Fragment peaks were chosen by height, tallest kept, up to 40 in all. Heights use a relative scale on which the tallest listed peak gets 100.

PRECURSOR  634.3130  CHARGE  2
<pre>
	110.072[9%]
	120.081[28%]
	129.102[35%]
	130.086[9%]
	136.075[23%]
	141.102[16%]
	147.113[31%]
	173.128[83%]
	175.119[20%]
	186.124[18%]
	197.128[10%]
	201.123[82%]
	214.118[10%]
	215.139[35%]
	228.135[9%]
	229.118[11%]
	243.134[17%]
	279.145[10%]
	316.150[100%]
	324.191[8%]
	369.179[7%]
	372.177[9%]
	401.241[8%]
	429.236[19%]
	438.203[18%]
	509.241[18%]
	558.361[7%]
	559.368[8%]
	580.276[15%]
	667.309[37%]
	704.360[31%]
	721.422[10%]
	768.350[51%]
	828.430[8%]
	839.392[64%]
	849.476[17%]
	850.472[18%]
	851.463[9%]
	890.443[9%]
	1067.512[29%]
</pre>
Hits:
  SLDLATSAASGM(ox)K (99%)
PTMs: oxidation on M12; Precursor mass error: -0.9 ppm; Explained intensity: 67%; Backbone bonds with an ion: 9 of 12; Source protein: Protocadherin-12 (PCDH12, Q9NPG4); Location: 1147-1159; Observed mass: 1266.611 Da
Peak labels: 129.10 -> y1-H2O, 130.09 -> y1-NH3, 147.11 -> y1, 173.13 -> a2, 201.12 -> b2, 229.12 -> int LD, 316.15 -> b3, 401.24 -> a4, 429.24 -> b4, 438.20 -> y4, 509.24 -> y5, 580.28 -> y6, 667.31 -> y7, 704.36 -> y8-CH4SO, 768.35 -> y8, 839.39 -> y9, 1067.51 -> y11

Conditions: The specimen is from Homo sapiens. Peptides were fragmented with HCD.